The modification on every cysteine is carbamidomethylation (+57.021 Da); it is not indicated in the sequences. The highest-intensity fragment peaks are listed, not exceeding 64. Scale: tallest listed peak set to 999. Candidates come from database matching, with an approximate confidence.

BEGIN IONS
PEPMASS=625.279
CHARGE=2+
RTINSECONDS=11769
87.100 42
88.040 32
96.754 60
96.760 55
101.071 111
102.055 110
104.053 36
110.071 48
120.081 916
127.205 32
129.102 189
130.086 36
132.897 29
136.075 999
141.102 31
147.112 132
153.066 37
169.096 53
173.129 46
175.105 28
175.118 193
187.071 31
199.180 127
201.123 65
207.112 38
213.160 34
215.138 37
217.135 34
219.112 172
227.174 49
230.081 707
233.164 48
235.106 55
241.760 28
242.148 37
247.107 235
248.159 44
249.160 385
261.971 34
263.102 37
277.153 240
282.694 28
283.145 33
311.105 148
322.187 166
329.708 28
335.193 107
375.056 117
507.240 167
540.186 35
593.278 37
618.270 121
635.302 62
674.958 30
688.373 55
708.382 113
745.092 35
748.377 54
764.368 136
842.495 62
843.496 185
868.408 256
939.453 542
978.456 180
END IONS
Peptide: YM[+15.9949]ACCLLFR
Match probability: 99%
PTMs: oxidation on M2; Elemental formula: C54H84N14O14S3; Calculated mass: 1248.5454 Da; Matched intensity: 46%; Backbone bonds with an ion: 5 of 8; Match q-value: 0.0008; Neutral mass: 1248.543 Da; Residues the ladder does not order: Y1-M2, C5-L7
Peaks accounted for: [(136.08, "Imm-Y"), (120.08, "Imm-F"), (939.45, "y7"), (868.41, "y6"), (247.11, "b2-CH4SO"), (175.12, "y1"), (322.19, "y2"), (311.11, "b2"), (199.18, "LL-CO internal"), (708.38, "y5"), (227.17, "LL internal"), (593.28, "precursor-CH4SO++"), (104.05, "Imm-M")]

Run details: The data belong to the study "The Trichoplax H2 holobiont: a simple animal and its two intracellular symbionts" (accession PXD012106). Organism of origin: Trichoplax sp. H2. Sample details: material: whole animals. Cleavage enzyme: trypsin. Spectra from Q Exactive, fragmentation method HCD.